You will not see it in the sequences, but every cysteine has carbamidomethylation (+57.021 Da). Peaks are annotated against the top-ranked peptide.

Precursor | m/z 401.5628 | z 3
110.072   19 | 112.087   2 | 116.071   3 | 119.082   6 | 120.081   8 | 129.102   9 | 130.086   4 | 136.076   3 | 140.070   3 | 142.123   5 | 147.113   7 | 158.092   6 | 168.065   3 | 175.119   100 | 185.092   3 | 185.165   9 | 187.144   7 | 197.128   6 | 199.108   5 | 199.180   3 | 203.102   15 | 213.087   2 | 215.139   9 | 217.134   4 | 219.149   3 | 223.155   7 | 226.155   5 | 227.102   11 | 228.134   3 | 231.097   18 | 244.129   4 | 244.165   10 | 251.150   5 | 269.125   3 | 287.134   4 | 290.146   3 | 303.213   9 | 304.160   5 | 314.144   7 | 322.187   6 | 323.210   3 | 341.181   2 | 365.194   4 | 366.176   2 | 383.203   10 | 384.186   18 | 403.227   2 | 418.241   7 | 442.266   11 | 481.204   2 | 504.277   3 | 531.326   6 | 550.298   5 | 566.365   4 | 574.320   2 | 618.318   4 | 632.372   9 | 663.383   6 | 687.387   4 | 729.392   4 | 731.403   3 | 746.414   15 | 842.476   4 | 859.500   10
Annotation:
* 112.087 = Imm-R-NH3
* 129.102 = y1-H2O
* 130.086 = y1-NH3
* 147.113 = y1
* 187.144 = a2
* 197.128 = b2-H2O
* 215.139 = b2
* 303.213 = y2
* 365.194 = y6-NH3²⁺
* 418.241 = y3
* 442.266 = internal-LNTI
* 531.326 = y4
* 632.372 = y5
* 729.392 = y6-NH3
* 746.414 = y6
* 842.476 = y7-NH3
* 859.500 = y7
Ranked matches:
  ITELNTIDRK [very high, 99%]
Chemical formula: C51H91N15O18
Monoisotopic mass: 1201.6667 Da
Cleavages seen: 8 of 9
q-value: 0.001
Measured neutral mass: 1201.667 Da
Order not shown by the fragments: I1-T2

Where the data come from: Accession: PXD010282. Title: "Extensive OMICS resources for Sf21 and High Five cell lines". The study covers Spodoptera frugiperda and Trichoplusia ni. Sample conditions: strain: Sf21; material: cells; extract: tryptic peptides, high pH reversed-phase prefractionated; method: MaxQuant Andromeda peak list, HCD FTMS. Protease for the digest: trypsin. Fragment peaks have been charge-reduced to 1+ wherever their charge could be determined.